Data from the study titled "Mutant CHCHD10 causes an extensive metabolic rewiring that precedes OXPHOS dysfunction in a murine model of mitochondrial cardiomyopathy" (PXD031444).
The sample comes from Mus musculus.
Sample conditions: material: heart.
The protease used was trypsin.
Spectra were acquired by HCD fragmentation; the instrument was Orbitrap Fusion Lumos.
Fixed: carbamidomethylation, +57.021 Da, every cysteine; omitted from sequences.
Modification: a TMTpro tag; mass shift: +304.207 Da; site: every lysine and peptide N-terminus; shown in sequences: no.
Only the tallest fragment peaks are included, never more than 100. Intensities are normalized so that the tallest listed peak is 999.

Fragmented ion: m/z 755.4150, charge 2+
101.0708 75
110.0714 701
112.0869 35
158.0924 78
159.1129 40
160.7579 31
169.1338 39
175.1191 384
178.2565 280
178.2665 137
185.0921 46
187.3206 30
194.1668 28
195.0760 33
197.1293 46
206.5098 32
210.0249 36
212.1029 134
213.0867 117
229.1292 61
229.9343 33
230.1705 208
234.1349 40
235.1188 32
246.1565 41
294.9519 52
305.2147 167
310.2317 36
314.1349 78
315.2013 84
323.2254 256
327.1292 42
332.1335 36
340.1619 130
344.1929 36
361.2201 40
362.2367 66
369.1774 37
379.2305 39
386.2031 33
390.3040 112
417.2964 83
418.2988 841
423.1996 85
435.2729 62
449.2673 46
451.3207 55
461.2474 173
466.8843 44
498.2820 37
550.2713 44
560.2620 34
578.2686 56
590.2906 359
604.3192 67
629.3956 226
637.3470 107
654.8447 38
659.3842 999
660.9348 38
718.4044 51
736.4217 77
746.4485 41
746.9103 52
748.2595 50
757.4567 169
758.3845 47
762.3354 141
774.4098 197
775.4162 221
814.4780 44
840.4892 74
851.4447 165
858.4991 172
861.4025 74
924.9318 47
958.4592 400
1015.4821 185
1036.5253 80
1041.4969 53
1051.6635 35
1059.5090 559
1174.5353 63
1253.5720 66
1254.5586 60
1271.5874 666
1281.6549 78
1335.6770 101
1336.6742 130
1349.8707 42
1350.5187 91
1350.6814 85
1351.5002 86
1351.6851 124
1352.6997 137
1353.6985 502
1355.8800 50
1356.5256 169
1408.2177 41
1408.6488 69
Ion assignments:
y1 +R 175.1191
y3 +SV 361.2201
y6 +GQI 659.3842
y7 +N[Deamidated] 774.4098
b1 +G 362.2367
b2 +S 449.2673
b4 +TS 637.3470
b5 +V 736.4217
b6 +N[Deamidated] 851.4447
b8 +GQ 1036.5253
y1-NH3 158.0924
y3-NH3 344.1929
b5-H2O 718.4044
imm. Q 101.0708
imm. R-NH3 112.0869
whole tag 305.2147
Candidate peptides:
1) GSTSVN[Deamidated]GQISVR (99%)
PTMs: deamidation on N6 | Formula: C56[13C]7H109N17[15N]2O23 | Monoisotopic mass: 1508.8119 Da | Cleavages seen: 8 of 11 | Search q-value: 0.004 | Source protein: Laminin subunit alpha-5 (Lama5, Q61001) | Species: Mus musculus | Order not fixed by the main ion series: T3-S4, G7-Q8, S10-V11